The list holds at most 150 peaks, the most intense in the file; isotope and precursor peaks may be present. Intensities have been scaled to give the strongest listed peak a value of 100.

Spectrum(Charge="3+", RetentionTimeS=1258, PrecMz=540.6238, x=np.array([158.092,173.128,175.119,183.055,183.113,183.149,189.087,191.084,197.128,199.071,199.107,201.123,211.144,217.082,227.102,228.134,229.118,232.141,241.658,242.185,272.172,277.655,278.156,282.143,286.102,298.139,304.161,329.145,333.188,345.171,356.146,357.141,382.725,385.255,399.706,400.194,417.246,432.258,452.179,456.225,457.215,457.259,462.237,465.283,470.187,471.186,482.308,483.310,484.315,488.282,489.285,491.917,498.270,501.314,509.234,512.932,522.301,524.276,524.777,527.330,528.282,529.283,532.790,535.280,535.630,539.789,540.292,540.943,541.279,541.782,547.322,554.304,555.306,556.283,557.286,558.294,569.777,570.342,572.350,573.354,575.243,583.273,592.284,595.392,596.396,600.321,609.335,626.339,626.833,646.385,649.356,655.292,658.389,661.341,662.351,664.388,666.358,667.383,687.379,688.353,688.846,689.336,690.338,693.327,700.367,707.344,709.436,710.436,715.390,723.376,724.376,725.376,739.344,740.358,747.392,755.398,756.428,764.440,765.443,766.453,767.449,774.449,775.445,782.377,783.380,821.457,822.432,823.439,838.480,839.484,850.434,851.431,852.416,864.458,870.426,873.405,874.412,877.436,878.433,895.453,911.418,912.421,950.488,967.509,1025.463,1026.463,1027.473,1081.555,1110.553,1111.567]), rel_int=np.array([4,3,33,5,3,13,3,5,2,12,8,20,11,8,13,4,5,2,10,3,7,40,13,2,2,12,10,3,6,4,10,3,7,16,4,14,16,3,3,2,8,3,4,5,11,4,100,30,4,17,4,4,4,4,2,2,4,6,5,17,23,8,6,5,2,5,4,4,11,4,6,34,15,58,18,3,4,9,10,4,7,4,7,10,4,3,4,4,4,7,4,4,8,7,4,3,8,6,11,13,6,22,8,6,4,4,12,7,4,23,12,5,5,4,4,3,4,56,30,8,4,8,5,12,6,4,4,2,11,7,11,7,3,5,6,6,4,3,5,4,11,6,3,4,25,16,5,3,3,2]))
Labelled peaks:
y_1+ 175.119
y_3+ 385.255
y_4+ 482.308
y_4++ 241.658
y_5+ 595.392
y_6+ 709.436
y_7+ 838.480
y_9++ 532.790
b_3+ 400.194
b_4+ 457.215
b_5+ 556.283
b_7+ 782.377
b_8+ 911.418
b_9+ 1025.463
b_10++ 569.777
b_13++ 723.376
y_1-NH3+ 158.092
y_4-NH3+ 465.283
y_7-NH3+ 821.457
y_8-NH3+ 950.488
y_9-NH3++ 524.276
int(PEE) 356.146
int(PEEN) 470.187
int(PEENL) 583.273
int(PEEN) iso1 471.186
y_4+ iso1 483.310
y_4+ iso2 484.315
y_9-NH3++ iso1 524.777
b_5+ iso1 557.286
b_5+ iso2 558.294
y_5+ iso1 596.396
y_6+ iso1 710.436
b_7+ iso1 783.380
y_7+ iso1 839.484
b_8+ iso1 912.421
b_9+ iso1 1026.463
b_9+ iso2 1027.473
Candidate: RQN(deam)GVPEENLPPIR
How sure: strong, 85%
Close rivals: RQ(deam)NGVPEENLPPIR [very weak, 10%]
Localization is not certain.
PTMs: deamidation on N3; Monoisotopic mass: 1618.8427 Da; Mass error: +4.2 ppm; Share of listed intensity explained: 38%; Bond coverage: 9 of 13; Neutral mass: 1618.850 Da

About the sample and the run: The biological source of the sample is Homo sapiens. Peptides were produced with trypsin as the protease. Fragmentation: HCD.